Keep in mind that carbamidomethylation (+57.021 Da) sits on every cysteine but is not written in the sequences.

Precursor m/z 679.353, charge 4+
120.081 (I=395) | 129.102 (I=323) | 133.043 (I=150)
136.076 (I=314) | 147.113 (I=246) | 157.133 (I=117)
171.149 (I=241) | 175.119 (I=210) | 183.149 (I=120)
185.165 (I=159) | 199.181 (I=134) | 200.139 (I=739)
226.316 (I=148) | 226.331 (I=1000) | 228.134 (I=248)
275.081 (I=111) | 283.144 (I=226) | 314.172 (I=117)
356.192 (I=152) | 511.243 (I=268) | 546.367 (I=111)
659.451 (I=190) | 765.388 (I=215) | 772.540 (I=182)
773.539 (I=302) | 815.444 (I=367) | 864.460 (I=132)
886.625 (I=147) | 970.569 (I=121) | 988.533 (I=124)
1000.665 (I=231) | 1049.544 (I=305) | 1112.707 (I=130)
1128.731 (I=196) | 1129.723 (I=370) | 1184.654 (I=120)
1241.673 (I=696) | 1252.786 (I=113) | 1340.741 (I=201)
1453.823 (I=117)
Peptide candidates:
- GGCEAIVDTGTSLLVGPVDEVKELQK (0.90)
PTMs: only the fixed ones; Theoretical neutral mass: 2713.3844 Da; Backbone bonds with an ion: 7 of 25; Source protein: Cathepsin D (Ctsd, P24268); Protein positions: 283-308; Order not shown by the fragments: G1-C3, E4-L13, P17-V18, D19-Q25
Peak identities: 1241.67 -> y11; 129.10 -> y1-18; 147.11 -> y1; 1340.74 -> y12; 133.04 -> immonium C(cam); 988.53 -> y8; 1184.65 -> y10; 1453.82 -> y13; 275.08 -> b3

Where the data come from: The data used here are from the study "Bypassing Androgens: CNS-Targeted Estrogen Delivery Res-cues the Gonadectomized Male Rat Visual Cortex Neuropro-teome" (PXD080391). Origin (species): Rattus norvegicus. Conditions of this sample: strain: Brown Norway; material: visual cortex; treatment: orchiectomy. Digestion of the proteins employed trypsin. Acquisition instrument: Orbitrap Exploris 480.